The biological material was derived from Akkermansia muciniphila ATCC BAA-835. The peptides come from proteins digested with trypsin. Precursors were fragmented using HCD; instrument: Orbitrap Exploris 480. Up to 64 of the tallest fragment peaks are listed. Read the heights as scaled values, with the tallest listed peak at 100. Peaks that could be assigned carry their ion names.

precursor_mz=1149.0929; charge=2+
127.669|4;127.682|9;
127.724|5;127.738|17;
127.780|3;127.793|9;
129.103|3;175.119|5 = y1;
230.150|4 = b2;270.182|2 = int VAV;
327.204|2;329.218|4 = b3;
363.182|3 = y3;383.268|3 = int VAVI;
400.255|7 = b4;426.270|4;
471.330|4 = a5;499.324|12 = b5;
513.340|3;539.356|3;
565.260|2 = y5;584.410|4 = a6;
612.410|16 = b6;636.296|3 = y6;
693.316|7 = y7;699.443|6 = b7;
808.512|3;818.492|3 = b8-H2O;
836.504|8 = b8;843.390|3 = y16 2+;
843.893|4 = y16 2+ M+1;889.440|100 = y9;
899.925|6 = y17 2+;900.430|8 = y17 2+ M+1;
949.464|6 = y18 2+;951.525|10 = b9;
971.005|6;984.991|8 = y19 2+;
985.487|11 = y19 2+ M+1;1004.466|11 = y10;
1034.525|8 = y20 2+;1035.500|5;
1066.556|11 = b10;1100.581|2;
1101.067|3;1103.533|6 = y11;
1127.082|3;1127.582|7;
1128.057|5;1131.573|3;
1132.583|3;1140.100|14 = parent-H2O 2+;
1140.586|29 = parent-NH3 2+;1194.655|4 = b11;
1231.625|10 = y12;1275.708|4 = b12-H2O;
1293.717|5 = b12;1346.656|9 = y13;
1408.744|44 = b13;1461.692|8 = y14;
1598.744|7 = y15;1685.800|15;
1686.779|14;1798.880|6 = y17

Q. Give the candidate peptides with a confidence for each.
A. TKVAVISHDDKVDPVGACVGMR - 99%

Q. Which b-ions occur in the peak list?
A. b2, b3, b4, b5, b6, b7, b8, b9, b10, b11, b12 and b13.